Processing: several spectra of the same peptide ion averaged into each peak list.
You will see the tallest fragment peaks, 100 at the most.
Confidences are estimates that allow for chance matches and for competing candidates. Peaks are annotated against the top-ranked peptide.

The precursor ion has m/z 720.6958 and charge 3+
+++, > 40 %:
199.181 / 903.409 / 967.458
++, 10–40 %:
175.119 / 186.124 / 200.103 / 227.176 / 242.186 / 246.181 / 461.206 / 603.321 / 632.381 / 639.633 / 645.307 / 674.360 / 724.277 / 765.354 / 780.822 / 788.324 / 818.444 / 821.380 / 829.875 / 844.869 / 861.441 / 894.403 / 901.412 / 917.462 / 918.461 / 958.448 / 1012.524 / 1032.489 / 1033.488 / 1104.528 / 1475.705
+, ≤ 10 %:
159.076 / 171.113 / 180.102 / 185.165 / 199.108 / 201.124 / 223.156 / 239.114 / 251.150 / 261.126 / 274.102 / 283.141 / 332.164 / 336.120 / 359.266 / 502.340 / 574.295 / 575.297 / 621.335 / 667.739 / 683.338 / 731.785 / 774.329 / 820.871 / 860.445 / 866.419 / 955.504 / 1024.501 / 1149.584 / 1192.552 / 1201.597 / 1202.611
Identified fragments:
m/z 246.181: y_2
m/z 359.266: y_3
m/z 632.381: y_5
m/z 818.444: y_7
m/z 955.504: y_8
m/z 1012.524: y_9
m/z 1149.584: y_10
m/z 575.297: y_10++
m/z 765.354: y_13++
m/z 829.875: y_14++
m/z 903.409: y_15++
m/z 967.458: y_16++
m/z 645.307: y_16+++
m/z 227.176: b_2
m/z 502.340: b_4
m/z 844.869: b_14++
m/z 901.412: b_15++
m/z 820.871: y_14-H2O++
m/z 894.403: y_15-H2O++
m/z 958.448: y_16-H2O++
m/z 199.181: a_2
m/z 242.186: internal IK
m/z 821.380: y_14-H2O++ iso1
Candidates, best first:
- IIKFEGC(cam)YHGHADC(cam)LLVK - 0.99
Chemical formula: C97H150N26O26S2; Explained intensity: 54%; From protein: Glutamate-1-semialdehyde 2,1-aminomutase (hemL, P23893); Residues: 135-152; Protein's organism: Escherichia coli

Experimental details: Origin (species): Escherichia coli. Fragmentation was carried out by HCD.